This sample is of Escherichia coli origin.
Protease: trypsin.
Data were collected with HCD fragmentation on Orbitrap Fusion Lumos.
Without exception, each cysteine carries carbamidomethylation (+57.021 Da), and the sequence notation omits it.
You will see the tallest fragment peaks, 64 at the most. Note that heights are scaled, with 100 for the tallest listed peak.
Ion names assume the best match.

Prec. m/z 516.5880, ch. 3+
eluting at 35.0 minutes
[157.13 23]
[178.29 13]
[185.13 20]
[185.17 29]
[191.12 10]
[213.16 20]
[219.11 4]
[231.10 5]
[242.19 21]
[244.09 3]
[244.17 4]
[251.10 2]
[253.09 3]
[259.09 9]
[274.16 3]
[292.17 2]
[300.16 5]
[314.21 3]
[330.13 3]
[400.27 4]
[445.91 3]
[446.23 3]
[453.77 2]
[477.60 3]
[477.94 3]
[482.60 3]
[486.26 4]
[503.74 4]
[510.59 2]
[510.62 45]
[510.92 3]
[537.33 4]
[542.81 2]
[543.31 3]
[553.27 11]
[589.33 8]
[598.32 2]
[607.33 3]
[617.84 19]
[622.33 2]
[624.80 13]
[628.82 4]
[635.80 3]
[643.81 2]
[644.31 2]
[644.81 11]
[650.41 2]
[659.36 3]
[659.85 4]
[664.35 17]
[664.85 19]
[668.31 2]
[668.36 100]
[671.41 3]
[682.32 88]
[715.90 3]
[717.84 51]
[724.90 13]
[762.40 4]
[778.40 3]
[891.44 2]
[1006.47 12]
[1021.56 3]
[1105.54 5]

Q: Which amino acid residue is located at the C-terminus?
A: It is lysine (K).

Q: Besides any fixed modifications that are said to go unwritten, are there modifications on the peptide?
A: Yep: methylation on E4.

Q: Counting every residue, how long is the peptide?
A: 14 amino acid residues.

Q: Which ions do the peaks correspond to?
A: y7 (762.40), y8 +E (891.44), y8(2+) (446.23), y9 +D (1006.47), y9(2+) (503.74), y10 +V (1105.54), y10(2+) (553.27), y11(2+) +E(me) (624.80), y12(2+) +D (682.32), y13(2+) +A (717.84), b2 +LA (185.13), b3 +D (300.16), a2 (157.13), precursor-18(3+) (510.59), ADE(me) internal (330.13), precursor-18(3+) 13C (510.92)

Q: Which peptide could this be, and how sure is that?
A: LADE(me)VDESAKEAEK (0.90)

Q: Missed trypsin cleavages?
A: 1 found, after K10.

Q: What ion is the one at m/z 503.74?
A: The annotation at m/z 503.74 is y9(2+), which stands for the last 9 residues (DESAKEAEK), charge 2+.

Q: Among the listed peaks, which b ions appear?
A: b2 and b3.

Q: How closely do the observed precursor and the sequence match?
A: theoretical_mz=516.5860; error=+3.8 ppm.